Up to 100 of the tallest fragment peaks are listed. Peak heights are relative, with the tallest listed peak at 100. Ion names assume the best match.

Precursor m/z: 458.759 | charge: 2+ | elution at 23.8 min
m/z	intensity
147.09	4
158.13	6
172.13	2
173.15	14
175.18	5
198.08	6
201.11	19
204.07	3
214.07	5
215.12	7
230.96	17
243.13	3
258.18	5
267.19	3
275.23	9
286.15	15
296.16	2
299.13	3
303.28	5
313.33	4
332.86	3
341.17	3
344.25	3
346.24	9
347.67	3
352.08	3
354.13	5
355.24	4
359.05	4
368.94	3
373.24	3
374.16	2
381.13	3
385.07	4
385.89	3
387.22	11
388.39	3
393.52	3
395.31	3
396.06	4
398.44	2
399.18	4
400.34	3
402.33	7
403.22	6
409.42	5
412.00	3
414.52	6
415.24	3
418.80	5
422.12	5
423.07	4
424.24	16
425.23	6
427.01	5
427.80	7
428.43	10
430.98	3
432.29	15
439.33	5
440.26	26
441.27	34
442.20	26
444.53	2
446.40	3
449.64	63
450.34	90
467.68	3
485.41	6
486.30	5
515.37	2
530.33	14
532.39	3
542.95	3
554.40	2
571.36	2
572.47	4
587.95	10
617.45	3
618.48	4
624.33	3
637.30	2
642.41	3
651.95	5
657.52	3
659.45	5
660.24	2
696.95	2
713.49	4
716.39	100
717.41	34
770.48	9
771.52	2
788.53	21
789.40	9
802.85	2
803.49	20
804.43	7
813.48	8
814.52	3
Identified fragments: 147.09 y1 +K; 204.07 y2 +G; 275.23 y3 +A; 346.24 y4 +A; 530.33 y6 +AL; 659.45 y7 +E; 716.39 y8 +G; 803.49 y9 +S; 201.11 b2 +IS; 387.22 b4 +GE; 571.36 b6 +AL; 713.49 b8 +AA; 770.48 b9 +G; 440.26 b5-H2O; 624.33 b7-H2O; 173.15 a2; 449.64 prec-H2O 2+; 388.39 b4 iso1; 717.41 y8 iso1; 771.52 b9 iso1; 804.43 y9 iso1
Best candidate: ISGEALAAGK
Probability correct: 0.99
Next best: nothing close
Modifications: none; Elemental formula: C39H69N11O14; Calculated mass: 915.5025 Da; Share of listed intensity explained: 41%; Bonds covered: 8 of 9; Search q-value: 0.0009; Protein: Uridylate kinase (pyrH, A0A7W7ZAR7); Residues: 9-18; Order not shown by the fragments: A5-L6

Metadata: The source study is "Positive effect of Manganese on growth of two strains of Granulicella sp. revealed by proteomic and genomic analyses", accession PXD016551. Origin (species): Granulicella sp. Sample details: strain: WH15; genome: CP042596; material: cells (cytosolic protein extract); time: day 4 of growth; medium: PSYL5 medium. Digest: trypsin. Fragment spectra were generated by CID and measured on LTQ Orbitrap Velos. The fragment scans are low resolution (about ±0.5 m/z).